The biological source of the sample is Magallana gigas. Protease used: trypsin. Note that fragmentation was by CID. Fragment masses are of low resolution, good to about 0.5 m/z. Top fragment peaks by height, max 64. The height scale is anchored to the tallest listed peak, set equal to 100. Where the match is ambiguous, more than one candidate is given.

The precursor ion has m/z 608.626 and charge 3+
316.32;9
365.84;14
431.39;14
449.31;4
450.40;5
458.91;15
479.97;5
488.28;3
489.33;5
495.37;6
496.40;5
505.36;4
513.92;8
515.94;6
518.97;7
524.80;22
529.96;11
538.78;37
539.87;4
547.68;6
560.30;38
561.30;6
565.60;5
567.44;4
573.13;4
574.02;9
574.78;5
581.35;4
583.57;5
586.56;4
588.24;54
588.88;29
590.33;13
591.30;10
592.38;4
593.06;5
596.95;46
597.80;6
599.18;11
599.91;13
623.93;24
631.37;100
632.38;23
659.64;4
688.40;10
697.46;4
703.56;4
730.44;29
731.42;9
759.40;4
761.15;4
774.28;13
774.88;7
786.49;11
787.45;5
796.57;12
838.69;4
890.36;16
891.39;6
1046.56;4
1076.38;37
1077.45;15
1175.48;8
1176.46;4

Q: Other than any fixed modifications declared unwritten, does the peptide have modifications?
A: Modifications to report: none.

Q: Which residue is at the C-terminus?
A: Lysine, written K.

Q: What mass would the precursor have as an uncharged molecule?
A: The calculation (m/z − 1.00728) × 3 returns 1822.856 Da.

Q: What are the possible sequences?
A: EFDDKSWWVAELNGK
P(correct): 99%

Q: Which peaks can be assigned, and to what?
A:
631.37	y(6)
588.24	b(9)-H2O 2+
596.95	b(9) 2+
560.30	y(5)
538.78	b(8)-H2O 2+
1076.38	b(8)-H2O
730.44	y(7)
623.93	b(10)-H2O 2+
632.38	y(6) M+1
890.36	b(7)-H2O
1077.45	b(8)-H2O M+1
458.91	y(8) 2+
365.84	y(7) 2+
431.39	y(4)
774.28	y(13) 2+
688.40	b(11)-H2O 2+
316.32	y(6) 2+
731.42	y(7) M+1
1175.48	b(9)-H2O
561.30	y(5) M+1
547.68	b(8) 2+
1176.46	b(9)-H2O M+1
659.64	y(11) 2+
697.46	b(11) 2+